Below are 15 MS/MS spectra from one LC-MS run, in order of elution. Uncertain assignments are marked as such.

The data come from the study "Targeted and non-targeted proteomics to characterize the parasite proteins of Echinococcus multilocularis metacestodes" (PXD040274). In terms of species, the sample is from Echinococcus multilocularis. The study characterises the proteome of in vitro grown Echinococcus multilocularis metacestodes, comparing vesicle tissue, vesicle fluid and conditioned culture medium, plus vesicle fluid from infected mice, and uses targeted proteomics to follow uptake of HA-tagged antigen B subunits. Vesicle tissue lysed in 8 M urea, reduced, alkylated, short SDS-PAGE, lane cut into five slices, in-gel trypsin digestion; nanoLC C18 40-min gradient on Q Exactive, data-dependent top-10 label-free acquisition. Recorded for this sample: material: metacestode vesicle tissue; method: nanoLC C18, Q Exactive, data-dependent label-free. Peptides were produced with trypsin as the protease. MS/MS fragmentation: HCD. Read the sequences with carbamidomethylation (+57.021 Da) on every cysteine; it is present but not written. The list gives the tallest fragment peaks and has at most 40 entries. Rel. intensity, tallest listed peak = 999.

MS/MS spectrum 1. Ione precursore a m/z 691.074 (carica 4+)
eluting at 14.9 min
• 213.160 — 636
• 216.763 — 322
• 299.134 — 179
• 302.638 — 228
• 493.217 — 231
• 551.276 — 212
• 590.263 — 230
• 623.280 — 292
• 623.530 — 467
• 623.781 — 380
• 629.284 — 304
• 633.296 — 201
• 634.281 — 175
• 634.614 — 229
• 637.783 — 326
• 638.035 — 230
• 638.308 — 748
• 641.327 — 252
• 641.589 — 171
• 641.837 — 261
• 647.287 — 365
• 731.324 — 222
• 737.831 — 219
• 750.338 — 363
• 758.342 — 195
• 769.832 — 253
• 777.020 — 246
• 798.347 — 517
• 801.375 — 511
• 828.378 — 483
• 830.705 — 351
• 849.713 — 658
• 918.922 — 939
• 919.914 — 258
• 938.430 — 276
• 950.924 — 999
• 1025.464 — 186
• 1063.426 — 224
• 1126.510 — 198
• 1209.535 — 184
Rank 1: VLGPGSGPGHPAGHHQM[+15.9949]TSHYSTSSTR via the M+2 peak (98%)
Bond coverage: 13 of 26
Peak assignments:
m/z 551.276: y5
m/z 638.308: y6
m/z 801.375: y7
m/z 938.430: y8
m/z 1025.464: y9
m/z 1126.510: y10
m/z 769.832: y13++
m/z 950.924: y17++
m/z 634.281: y17+++
m/z 731.324: y20+++
m/z 750.338: y21+++
m/z 798.347: y23+++
m/z 830.705: y24+++
m/z 623.280: y24++++
m/z 849.713: y25+++
m/z 213.160: b2
m/z 737.831: y13-CH4SO++
m/z 918.922: y17-CH4SO++
m/z 299.134: GPGS internal
m/z 623.530: y24++++ isotope
m/z 623.781: y24++++ 2nd isotope
m/z 634.614: y17+++ isotope

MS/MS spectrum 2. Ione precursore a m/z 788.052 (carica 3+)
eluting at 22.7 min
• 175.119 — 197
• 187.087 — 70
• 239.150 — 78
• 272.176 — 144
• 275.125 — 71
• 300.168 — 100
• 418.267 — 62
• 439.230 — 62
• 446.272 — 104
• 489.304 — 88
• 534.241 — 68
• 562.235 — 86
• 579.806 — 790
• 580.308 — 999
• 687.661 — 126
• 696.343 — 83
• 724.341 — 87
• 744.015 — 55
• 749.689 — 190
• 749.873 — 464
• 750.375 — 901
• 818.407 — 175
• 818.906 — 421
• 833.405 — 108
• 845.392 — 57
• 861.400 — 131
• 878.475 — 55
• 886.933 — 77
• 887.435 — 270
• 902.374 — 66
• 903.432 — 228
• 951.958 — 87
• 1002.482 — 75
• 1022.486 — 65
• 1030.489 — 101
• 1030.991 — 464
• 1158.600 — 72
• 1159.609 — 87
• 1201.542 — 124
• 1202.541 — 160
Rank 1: LWGTEHHPQDVRPACEASLR via the M+3 peak (90%)
Bond coverage: 8 of 19
Peak assignments:
m/z 175.119: y1
m/z 446.272: y4
m/z 903.432: y8
m/z 1158.600: y10
m/z 579.806: y10++
m/z 749.873: y13++
m/z 818.407: y14++
m/z 886.933: y15++
m/z 1030.489: y18++
m/z 300.168: b2
m/z 724.341: b6
m/z 861.400: b7
m/z 1201.542: b10
m/z 272.176: a2
m/z 696.343: a6
m/z 833.405: a7
m/z 580.308: y10++ isotope
m/z 750.375: y13++ isotope
m/z 818.906: y14++ isotope
m/z 887.435: y15++ isotope
m/z 1030.991: y18++ isotope
m/z 1159.609: y10 isotope
m/z 1202.541: b10 isotope

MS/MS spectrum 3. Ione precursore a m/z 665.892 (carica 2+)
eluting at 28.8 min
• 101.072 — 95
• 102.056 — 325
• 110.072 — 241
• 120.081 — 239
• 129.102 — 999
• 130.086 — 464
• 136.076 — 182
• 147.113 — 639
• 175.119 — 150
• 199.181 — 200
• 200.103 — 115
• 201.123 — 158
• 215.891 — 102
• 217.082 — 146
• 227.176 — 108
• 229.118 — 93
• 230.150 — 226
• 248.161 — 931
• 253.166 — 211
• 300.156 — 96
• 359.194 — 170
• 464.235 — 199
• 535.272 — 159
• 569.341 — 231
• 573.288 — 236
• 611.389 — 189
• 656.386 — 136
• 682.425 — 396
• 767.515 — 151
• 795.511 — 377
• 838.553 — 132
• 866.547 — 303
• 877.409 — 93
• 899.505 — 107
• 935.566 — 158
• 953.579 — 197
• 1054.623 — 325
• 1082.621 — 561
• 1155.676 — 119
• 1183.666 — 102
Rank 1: LRLVEAIASETK via the M+1 peak (99%)
Bond coverage: 7 of 11
Peak assignments:
m/z 147.113: y1
m/z 248.161: y2
m/z 464.235: y4
m/z 535.272: y5
m/z 611.389: b5
m/z 682.425: b6
m/z 795.511: b7
m/z 866.547: b8
m/z 953.579: b9
m/z 1082.621: b10
m/z 1183.666: b11
m/z 129.102: y1-H2O
m/z 130.086: y1-NH3
m/z 230.150: y2-H2O
m/z 359.194: y3-H2O
m/z 253.166: b2-NH3
m/z 935.566: b9-H2O
m/z 767.515: a7
m/z 838.553: a8
m/z 1054.623: a10
m/z 1155.676: a11
m/z 656.386: precursor-H2O++
m/z 201.123: VE-CO internal
m/z 217.082: SE internal
m/z 229.118: VE internal
m/z 300.156: VEA internal
m/z 102.056: imm. E

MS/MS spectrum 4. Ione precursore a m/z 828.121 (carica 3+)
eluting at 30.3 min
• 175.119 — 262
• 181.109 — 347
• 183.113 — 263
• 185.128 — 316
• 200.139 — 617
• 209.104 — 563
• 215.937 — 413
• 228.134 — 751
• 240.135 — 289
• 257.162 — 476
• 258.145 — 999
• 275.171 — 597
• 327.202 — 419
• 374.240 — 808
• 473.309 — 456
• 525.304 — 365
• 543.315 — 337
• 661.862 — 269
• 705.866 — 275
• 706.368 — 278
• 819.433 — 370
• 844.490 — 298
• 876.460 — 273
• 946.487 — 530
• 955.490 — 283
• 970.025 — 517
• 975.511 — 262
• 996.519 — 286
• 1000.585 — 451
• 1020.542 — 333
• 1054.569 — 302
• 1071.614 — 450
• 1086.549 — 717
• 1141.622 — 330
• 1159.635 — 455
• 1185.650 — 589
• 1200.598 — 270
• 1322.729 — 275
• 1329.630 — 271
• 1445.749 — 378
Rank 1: KALETPAYTIAHNAGVNASVVVQK via the M+1 peak (99%)
Bond coverage: 14 of 23
Peak assignments:
m/z 275.171: y2
m/z 374.240: y3
m/z 473.309: y4
m/z 844.490: y8
m/z 1000.585: y10
m/z 1071.614: y11
m/z 1185.650: y12
m/z 1322.729: y13
m/z 661.862: y13++
m/z 970.025: y19++
m/z 1020.542: y20++
m/z 1141.622: y22++
m/z 200.139: b2
m/z 543.315: b5
m/z 975.511: b9
m/z 1159.635: b11
m/z 705.866: b13++
m/z 819.433: b16++
m/z 876.460: b17++
m/z 955.490: b19++
m/z 1054.569: b21++
m/z 257.162: y2-H2O
m/z 258.145: y2-NH3
m/z 183.113: b2-NH3
m/z 525.304: b5-H2O
m/z 946.487: b19-H2O++
m/z 996.519: b20-NH3++
m/z 181.109: AH-CO internal
m/z 185.128: AL internal
m/z 209.104: AH internal
m/z 228.134: VQ internal
m/z 327.202: VVQ internal
m/z 706.368: b13++ isotope

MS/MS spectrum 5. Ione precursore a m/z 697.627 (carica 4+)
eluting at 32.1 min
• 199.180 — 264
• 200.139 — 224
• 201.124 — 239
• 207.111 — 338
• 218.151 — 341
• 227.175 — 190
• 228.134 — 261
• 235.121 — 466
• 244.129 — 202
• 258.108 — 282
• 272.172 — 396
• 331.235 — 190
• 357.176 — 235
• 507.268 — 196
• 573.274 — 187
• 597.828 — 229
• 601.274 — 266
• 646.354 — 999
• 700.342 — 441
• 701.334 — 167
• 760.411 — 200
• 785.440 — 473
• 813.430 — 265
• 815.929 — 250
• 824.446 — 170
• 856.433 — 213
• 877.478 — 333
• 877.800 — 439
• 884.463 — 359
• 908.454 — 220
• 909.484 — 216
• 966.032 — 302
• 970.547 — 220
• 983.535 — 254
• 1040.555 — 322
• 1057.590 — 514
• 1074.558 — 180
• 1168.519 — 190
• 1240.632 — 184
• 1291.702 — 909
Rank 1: GVSFTQHVLAVQEVPHSGKPDELLAK via the M+1 peak (99%)
Bond coverage: 14 of 25
Peak assignments:
m/z 218.151: y2
m/z 331.235: y3
m/z 785.440: y7
m/z 970.547: y9
m/z 1057.590: y10
m/z 597.828: y11++
m/z 1291.702: y12
m/z 646.354: y12++
m/z 760.411: y14++
m/z 507.268: y14+++
m/z 824.446: y15++
m/z 909.484: y17++
m/z 966.032: y18++
m/z 877.478: y24+++
m/z 244.129: b3
m/z 856.433: b8
m/z 1040.555: b10
m/z 200.139: y2-H2O
m/z 201.124: y2-NH3
m/z 815.929: y15-NH3++
m/z 199.180: LL-CO internal
m/z 227.175: LL internal
m/z 228.134: VQ internal
m/z 235.121: PH internal
m/z 258.108: QE internal
m/z 357.176: VQE internal

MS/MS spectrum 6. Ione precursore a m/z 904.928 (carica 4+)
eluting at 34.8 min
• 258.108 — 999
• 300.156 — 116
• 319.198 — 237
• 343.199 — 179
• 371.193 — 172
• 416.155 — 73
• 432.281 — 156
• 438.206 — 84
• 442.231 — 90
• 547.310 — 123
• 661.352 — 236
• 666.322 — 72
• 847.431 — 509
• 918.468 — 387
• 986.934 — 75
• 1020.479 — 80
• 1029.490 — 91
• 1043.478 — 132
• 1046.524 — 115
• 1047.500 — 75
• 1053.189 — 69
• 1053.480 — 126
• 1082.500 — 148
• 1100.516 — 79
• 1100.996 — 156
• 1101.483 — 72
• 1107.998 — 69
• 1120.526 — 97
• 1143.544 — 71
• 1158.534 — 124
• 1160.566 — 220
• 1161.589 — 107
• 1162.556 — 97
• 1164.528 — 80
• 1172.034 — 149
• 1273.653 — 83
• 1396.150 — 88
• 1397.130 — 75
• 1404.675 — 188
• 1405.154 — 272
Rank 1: AADLAQTHPQEAEGICQHQEQINQAWNDLTAK via the M+1 peak (98%)
Bond coverage: 17 of 31
Peak assignments:
m/z 319.198: y3
m/z 432.281: y4
m/z 547.310: y5
m/z 661.352: y6
m/z 847.431: y7
m/z 918.468: y8
m/z 1046.524: y9
m/z 1160.566: y10
m/z 1273.653: y11
m/z 1404.675: y24++
m/z 1082.500: y28+++
m/z 1158.534: y30+++
m/z 258.108: b3
m/z 371.193: b4
m/z 442.231: b5
m/z 1162.556: b11
m/z 1043.478: b19++
m/z 1107.998: b20++
m/z 1172.034: b21++
m/z 1029.490: y9-NH3
m/z 1143.544: y10-NH3
m/z 1396.150: y24-NH3++
m/z 343.199: a4
m/z 300.156: ADL internal
m/z 416.155: WND internal

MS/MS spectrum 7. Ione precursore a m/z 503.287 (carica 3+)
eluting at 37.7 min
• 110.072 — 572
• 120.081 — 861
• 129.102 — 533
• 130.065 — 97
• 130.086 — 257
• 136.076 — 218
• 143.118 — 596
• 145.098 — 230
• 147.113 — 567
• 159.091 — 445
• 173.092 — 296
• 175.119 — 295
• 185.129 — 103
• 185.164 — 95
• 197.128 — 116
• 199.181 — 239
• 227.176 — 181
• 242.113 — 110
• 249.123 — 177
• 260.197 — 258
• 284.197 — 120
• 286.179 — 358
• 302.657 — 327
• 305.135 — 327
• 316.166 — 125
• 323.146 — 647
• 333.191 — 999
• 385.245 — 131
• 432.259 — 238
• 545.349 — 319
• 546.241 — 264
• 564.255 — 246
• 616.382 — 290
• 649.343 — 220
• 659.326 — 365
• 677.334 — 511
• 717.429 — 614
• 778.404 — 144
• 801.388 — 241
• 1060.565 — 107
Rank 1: NAHPGSLITALVWK via the M+1 peak (99%)
Bond coverage: 9 of 13
Peak assignments:
m/z 147.113: y1
m/z 333.191: y2
m/z 432.259: y3
m/z 545.349: y4
m/z 616.382: y5
m/z 717.429: y6
m/z 323.146: b3
m/z 564.255: b6
m/z 677.334: b7
m/z 129.102: y1-H2O
m/z 130.086: y1-NH3
m/z 316.166: y2-NH3
m/z 305.135: b3-H2O
m/z 546.241: b6-H2O
m/z 659.326: b7-H2O
m/z 649.343: a7
m/z 145.098: TA-CO internal
m/z 173.092: TA internal
m/z 185.129: AL internal
m/z 199.181: LI-CO internal
m/z 227.176: LI internal
m/z 242.113: PGS internal
m/z 284.197: ALV internal
m/z 385.245: TALV internal
m/z 110.072: imm. H
m/z 159.091: imm. W

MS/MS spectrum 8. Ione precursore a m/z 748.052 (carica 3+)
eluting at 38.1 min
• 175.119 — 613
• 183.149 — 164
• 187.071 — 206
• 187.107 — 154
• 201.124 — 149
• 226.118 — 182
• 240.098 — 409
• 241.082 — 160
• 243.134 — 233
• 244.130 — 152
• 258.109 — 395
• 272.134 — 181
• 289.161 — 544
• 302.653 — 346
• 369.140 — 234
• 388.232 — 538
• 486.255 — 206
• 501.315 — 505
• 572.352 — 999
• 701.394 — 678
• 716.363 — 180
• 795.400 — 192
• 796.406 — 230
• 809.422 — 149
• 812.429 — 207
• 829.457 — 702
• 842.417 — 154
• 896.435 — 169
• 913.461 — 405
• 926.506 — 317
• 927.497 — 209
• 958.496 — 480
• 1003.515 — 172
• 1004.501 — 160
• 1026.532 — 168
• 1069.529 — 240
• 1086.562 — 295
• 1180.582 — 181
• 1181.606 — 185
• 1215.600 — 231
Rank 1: DKIELENALEQEQEALVNR via the M+1 peak (99%)
Bond coverage: 14 of 18
Peak assignments:
m/z 175.119: y1
m/z 289.161: y2
m/z 388.232: y3
m/z 501.315: y4
m/z 572.352: y5
m/z 701.394: y6
m/z 829.457: y7
m/z 958.496: y8
m/z 1086.562: y9
m/z 1215.600: y10
m/z 244.130: b2
m/z 486.255: b4
m/z 842.417: b7
m/z 913.461: b8
m/z 1026.532: b9
m/z 272.134: y2-NH3
m/z 812.429: y7-NH3
m/z 1069.529: y9-NH3
m/z 226.118: b2-H2O
m/z 896.435: b8-NH3
m/z 240.098: EQ-H2O internal
m/z 243.134: IE internal
m/z 258.109: EQ internal

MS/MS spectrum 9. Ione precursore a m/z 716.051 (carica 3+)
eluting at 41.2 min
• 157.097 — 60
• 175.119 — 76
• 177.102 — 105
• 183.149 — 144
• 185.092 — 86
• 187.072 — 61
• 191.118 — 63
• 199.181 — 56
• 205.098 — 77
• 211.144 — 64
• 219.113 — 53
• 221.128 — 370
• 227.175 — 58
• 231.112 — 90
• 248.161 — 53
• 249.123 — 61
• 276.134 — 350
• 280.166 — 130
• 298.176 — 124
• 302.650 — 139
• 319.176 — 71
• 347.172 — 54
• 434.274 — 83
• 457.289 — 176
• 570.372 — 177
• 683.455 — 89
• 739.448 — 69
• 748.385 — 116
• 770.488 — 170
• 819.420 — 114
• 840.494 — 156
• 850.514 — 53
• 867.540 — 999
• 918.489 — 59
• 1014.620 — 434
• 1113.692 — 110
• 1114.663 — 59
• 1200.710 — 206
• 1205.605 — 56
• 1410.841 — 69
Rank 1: AGFAGEDSPISVFPSIIGRPK via the M+1 peak (99%)
Bond coverage: 9 of 20
Peak assignments:
m/z 457.289: y4
m/z 570.372: y5
m/z 683.455: y6
m/z 770.488: y7
m/z 867.540: y8
m/z 434.274: y8++
m/z 1200.710: y11
m/z 1410.841: y13
m/z 276.134: b3
m/z 347.172: b4
m/z 850.514: y8-NH3
m/z 319.176: a4
m/z 157.097: SP-CO internal
m/z 177.102: GF-CO internal
m/z 183.149: PI-CO internal
m/z 185.092: SP internal
m/z 187.072: GE internal
m/z 191.118: FA-CO internal
m/z 199.181: II-CO internal
m/z 205.098: GF internal
m/z 211.144: PI internal
m/z 219.113: FA internal
m/z 227.175: II internal
m/z 280.166: SPI-H2O internal
m/z 298.176: SPI internal

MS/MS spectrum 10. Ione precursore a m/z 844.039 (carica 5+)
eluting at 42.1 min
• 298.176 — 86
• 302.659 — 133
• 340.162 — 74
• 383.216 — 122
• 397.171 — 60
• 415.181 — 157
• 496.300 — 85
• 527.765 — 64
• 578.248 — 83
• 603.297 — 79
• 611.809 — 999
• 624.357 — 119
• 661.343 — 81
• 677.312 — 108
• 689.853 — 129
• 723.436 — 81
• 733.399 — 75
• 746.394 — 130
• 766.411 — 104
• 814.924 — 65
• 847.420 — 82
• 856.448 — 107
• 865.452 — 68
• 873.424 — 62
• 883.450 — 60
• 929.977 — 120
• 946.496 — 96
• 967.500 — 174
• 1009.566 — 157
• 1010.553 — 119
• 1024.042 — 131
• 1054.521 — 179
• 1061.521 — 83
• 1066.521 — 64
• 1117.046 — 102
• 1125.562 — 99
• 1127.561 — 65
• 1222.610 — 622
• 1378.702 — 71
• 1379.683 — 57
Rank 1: LVDKEVITHDTTLYTFGLPSTEYVLGVPAGNCVQLHAR via the M+2 peak (90%)
Bond coverage: 15 of 37
Peak assignments:
m/z 383.216: y3
m/z 496.300: y4
m/z 624.357: y5
m/z 883.450: y7
m/z 1054.521: y9
m/z 527.765: y9++
m/z 1125.562: y10
m/z 1222.610: y11
m/z 611.809: y11++
m/z 661.343: y12++
m/z 1378.702: y13
m/z 689.853: y13++
m/z 746.394: y14++
m/z 733.399: b13++
m/z 814.924: b14++
m/z 865.452: b15++
m/z 967.500: b17++
m/z 1024.042: b18++
m/z 603.297: y11-NH3++
m/z 856.448: b15-H2O++
m/z 929.977: b16-H2O++
m/z 298.176: LPS internal
m/z 340.162: PAGN internal
m/z 415.181: PSTE internal
m/z 578.248: PSTEY internal
m/z 677.312: PSTEYV internal

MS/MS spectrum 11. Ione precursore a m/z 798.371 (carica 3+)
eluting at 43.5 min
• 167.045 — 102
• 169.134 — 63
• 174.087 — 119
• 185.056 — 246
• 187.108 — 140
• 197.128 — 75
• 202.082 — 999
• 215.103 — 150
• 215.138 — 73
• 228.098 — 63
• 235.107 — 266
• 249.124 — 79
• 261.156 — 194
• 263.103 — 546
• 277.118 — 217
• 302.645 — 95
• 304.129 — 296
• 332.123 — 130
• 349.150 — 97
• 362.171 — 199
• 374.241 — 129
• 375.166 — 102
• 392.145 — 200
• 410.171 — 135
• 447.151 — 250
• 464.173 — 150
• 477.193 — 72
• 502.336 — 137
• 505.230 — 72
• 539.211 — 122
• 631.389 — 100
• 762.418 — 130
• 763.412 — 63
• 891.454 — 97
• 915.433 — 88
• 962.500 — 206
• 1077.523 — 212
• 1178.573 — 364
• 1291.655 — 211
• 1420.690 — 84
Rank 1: SNFDVFDFELTDAEMEKLNK via the M+1 peak (99%)
Bond coverage: 14 of 19
Peak assignments:
m/z 261.156: y2
m/z 374.241: y3
m/z 502.336: y4
m/z 762.418: y6
m/z 891.454: y7
m/z 962.500: y8
m/z 1077.523: y9
m/z 1178.573: y10
m/z 1291.655: y11
m/z 1420.690: y12
m/z 915.433: y15++
m/z 202.082: b2
m/z 349.150: b3
m/z 464.173: b4
m/z 185.056: b2-NH3
m/z 332.123: b3-NH3
m/z 447.151: b4-NH3
m/z 174.087: a2
m/z 187.108: DV-CO internal
m/z 197.128: LT-H2O internal
m/z 215.103: DV internal
m/z 215.138: LT internal
m/z 235.107: FD-CO internal
m/z 249.124: FE-CO internal
m/z 263.103: FD internal
m/z 277.118: FE internal
m/z 362.171: FDV internal
m/z 392.145: DFE internal
m/z 410.171: FDF internal
m/z 505.230: DFEL internal
m/z 539.211: FDFE internal

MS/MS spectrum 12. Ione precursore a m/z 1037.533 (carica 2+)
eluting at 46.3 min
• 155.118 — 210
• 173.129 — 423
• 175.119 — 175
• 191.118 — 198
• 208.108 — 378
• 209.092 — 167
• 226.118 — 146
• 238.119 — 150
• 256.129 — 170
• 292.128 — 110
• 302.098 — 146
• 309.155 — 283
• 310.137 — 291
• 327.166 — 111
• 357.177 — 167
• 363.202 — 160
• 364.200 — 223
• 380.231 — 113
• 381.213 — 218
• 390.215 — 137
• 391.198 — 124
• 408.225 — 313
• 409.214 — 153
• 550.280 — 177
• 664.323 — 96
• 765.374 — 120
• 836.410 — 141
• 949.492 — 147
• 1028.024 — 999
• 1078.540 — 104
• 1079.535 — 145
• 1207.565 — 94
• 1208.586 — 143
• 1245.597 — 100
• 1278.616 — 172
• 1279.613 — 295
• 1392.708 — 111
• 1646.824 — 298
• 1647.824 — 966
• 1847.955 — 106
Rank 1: QPTVPGTIAEELATNPFMR via the M+2 peak (99%)
Bond coverage: 11 of 18
Peak assignments:
m/z 175.119: y1
m/z 550.280: y4
m/z 664.323: y5
m/z 765.374: y6
m/z 836.410: y7
m/z 949.492: y8
m/z 1078.540: y9
m/z 1278.616: y11
m/z 1646.824: y15
m/z 226.118: b2
m/z 327.166: b3
m/z 208.108: b2-H2O
m/z 209.092: b2-NH3
m/z 309.155: b3-H2O
m/z 310.137: b3-NH3
m/z 408.225: b4-H2O
m/z 1028.024: precursor-NH3++
m/z 238.119: PGT-H2O internal
m/z 256.129: PGT internal
m/z 1079.535: y9 isotope
m/z 1279.613: y11 isotope
m/z 1647.824: y15 isotope

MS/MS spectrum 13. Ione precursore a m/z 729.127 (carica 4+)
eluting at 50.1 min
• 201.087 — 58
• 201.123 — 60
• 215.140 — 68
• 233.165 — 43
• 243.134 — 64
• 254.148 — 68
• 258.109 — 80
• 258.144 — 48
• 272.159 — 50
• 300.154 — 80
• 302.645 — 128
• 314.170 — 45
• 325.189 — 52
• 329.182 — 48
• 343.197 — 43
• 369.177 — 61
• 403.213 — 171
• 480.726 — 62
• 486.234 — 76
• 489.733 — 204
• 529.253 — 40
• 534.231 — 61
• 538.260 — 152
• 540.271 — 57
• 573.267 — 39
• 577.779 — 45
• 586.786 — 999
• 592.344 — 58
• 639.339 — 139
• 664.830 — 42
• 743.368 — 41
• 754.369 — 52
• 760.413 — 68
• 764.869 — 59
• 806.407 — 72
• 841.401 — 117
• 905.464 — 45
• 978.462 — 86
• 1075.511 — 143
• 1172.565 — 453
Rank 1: ADIWSLGITAIELAEGVPPHSDVHPMR via the M+2 peak (99%)
Bond coverage: 14 of 26
Peak assignments:
m/z 403.213: y3
m/z 540.271: y4
m/z 639.339: y5
m/z 754.369: y6
m/z 841.401: y7
m/z 978.462: y8
m/z 489.733: y8++
m/z 1075.511: y9
m/z 538.260: y9++
m/z 1172.565: y10
m/z 586.786: y10++
m/z 664.830: y12++
m/z 764.869: y14++
m/z 300.154: b3
m/z 486.234: b4
m/z 573.267: b5
m/z 743.368: b7
m/z 369.177: y6-NH3++
m/z 480.726: y8-H2O++
m/z 529.253: y9-H2O++
m/z 577.779: y10-H2O++
m/z 272.159: a3
m/z 201.087: AE internal
m/z 201.123: SL internal
m/z 215.140: IT internal
m/z 243.134: IE internal
m/z 254.148: GVP internal
m/z 258.109: AEG internal
m/z 258.144: SLG internal
m/z 314.170: AIE internal
m/z 343.197: GITA internal
m/z 534.231: PPHSD internal

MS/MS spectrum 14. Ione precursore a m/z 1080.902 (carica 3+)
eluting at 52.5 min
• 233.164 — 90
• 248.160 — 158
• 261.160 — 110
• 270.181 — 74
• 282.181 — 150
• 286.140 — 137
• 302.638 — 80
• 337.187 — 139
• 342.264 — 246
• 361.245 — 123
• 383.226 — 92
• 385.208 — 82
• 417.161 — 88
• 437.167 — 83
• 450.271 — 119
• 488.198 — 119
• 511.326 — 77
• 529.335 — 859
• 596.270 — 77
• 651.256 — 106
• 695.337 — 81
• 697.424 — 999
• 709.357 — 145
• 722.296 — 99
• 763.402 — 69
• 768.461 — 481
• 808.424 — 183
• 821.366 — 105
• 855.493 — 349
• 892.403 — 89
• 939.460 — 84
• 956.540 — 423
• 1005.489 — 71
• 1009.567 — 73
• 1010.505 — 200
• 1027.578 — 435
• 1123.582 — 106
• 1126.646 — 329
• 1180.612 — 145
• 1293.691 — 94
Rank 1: LFYDGLVMALGIYASDVDAVVATSAPAPALTK via the M+1 peak (99%)
Bond coverage: 18 of 31
Peak assignments:
m/z 248.160: y2
m/z 361.245: y3
m/z 529.335: y5
m/z 697.424: y7
m/z 768.461: y8
m/z 855.493: y9
m/z 956.540: y10
m/z 1027.578: y11
m/z 1126.646: y12
m/z 261.160: b2
m/z 596.270: b5
m/z 709.357: b6
m/z 808.424: b7
m/z 939.460: b8
m/z 1010.505: b9
m/z 1123.582: b10
m/z 1180.612: b11
m/z 1293.691: b12
m/z 511.326: y5-H2O
m/z 1009.567: y11-H2O
m/z 233.164: a2
m/z 270.181: GLV internal
m/z 282.181: PAL internal
m/z 286.140: DGL internal
m/z 337.187: APAP internal
m/z 383.226: PALT internal
m/z 385.208: DGLV internal
m/z 417.161: SDVD internal
m/z 437.167: YASD internal
m/z 450.271: PAPAL internal

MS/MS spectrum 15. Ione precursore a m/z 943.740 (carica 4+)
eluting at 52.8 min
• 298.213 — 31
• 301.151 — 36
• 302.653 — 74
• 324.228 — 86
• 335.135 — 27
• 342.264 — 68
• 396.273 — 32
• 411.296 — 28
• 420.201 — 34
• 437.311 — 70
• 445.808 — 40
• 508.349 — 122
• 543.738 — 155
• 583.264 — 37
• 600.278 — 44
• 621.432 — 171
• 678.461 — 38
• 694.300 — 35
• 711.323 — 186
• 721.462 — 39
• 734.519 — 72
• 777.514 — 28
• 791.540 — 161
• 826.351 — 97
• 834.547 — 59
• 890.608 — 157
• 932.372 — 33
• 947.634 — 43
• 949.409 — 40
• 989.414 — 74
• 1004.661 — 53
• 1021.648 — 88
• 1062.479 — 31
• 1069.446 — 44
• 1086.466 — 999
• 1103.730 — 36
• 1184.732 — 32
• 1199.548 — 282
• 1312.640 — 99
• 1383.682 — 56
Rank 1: NVPIILALLGVMYINGYNAETQAILPYDQYMNR via the M+1 peak (80%); or NVPIILALLGVMYIN[+0.9840]GYNAETQAILPYDQYMNR (10%)
Peak assignments, taking the likeliest candidate:
m/z 420.201: y3
m/z 583.264: y4
m/z 711.323: y5
m/z 826.351: y6
m/z 989.414: y7
m/z 1086.466: y8
m/z 543.738: y8++
m/z 1199.548: y9
m/z 600.278: y9++
m/z 1312.640: y10
m/z 1383.682: y11
m/z 721.462: b7
m/z 834.547: b8
m/z 947.634: b9
m/z 1004.661: b10
m/z 1103.730: b11
m/z 694.300: y5-NH3
m/z 1069.446: y8-NH3
m/z 298.213: ILA internal
m/z 301.151: TQA internal
m/z 324.228: PII internal
m/z 335.135: NGY internal
m/z 411.296: IILA internal
m/z 437.311: PIIL internal
m/z 508.349: PIILA internal
m/z 621.432: PIILAL internal